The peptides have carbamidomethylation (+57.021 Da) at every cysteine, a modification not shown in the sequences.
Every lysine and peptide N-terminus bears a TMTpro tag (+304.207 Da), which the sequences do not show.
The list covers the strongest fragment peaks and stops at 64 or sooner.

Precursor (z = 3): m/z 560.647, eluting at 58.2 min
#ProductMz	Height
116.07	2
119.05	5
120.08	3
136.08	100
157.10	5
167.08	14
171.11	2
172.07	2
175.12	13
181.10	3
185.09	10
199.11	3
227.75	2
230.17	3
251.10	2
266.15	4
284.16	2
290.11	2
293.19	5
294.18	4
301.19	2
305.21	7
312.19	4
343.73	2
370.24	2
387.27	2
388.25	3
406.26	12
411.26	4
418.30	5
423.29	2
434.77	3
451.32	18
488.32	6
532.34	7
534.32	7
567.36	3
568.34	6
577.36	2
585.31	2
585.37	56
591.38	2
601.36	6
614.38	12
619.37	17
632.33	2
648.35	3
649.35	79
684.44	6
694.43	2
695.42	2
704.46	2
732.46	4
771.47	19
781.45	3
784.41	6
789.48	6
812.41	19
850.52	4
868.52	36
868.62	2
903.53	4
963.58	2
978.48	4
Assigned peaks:
175.12,y1 +R
387.27,y3 +LV
488.32,y4 +T
585.37,y5 +P
293.19,y5^2
684.44,y6 +V
771.47,y7 +S
868.52,y8 +P
434.77,y8^2
406.26,b1 +T
534.32,b2 +Q
649.35,b3 +D
812.41,b4 +Y
370.24,y3-NH3
567.36,y5-H2O
568.34,y5-NH3
850.52,y8-H2O
632.33,b3-NH3
978.48,b6-H2O
784.41,a4
157.10,int PS-CO
167.08,int PS-H2O
171.11,int PT-CO
181.10,int PT-H2O
185.09,int PS
199.11,int PT
266.15,int PSV-H2O
284.16,int PSV
294.18,int PTL-H2O
312.19,int PTL
411.26,int VPTL
136.08,Imm-Y
305.21,cleaved tag
Potential peptides:
#1 TQDYPSVPTLVR	almost certain
PTMs: only the fixed ones
Intensity explained: 77%
From protein: Integrin beta-4 (ITGB4, P16144)
Position in protein: 301-312
Species: Homo sapiens

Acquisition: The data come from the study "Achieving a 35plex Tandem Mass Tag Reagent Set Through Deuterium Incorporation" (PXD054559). The sample was prepared from Homo sapiens. The sample: material: cells. The proteins underwent trypsin digestion. The method of fragmentation was HCD.